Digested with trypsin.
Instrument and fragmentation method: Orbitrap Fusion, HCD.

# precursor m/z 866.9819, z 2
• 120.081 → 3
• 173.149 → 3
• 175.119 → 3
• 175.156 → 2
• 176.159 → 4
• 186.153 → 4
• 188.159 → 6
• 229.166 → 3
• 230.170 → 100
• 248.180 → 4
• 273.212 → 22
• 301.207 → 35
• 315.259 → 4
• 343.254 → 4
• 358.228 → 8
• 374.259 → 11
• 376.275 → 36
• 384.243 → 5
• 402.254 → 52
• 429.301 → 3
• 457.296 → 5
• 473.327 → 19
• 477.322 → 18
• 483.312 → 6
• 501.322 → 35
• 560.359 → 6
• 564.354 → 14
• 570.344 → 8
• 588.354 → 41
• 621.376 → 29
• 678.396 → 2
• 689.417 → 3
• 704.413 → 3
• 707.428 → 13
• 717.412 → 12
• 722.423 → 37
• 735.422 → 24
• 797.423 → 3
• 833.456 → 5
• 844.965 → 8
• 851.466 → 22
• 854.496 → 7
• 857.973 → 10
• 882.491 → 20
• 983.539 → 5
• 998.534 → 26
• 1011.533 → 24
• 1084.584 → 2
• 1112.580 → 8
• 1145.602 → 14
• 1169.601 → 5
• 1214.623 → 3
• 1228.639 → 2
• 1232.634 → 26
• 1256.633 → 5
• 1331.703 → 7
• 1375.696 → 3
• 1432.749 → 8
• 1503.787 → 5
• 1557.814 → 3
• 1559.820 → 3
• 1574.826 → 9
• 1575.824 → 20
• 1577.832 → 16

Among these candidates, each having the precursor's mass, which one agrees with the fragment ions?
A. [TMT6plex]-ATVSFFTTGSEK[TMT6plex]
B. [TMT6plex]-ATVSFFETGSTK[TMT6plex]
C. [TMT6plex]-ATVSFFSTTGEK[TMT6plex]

Answer: B
Count of matched b and y ions: 16 for A, 21 for B and 14 for C.

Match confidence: 0.99
Marked peaks:
376.275  y1
477.322  y2
564.354  y3
621.376  y4
722.423  y5
851.466  y6
998.534  y7
1145.602  y8
1232.634  y9
1331.703  y10
1432.749  y11
301.207  b1
402.254  b2
501.322  b3
588.354  b4
735.422  b5
882.491  b6
1011.533  b7
1112.580  b8
1169.601  b9
1256.633  b10
704.413  y5-H2O
833.456  y6-H2O
1214.623  y9-H2O
384.243  b2-H2O
483.312  b3-H2O
570.344  b4-H2O
717.412  b5-H2O
273.212  a1
374.259  a2
473.327  a3
560.359  a4
707.428  a5
854.496  a6
983.539  a7
1084.584  a8
1228.639  a10
857.973  precursor-H2O^2+
120.081  F immonium
230.170  tag ion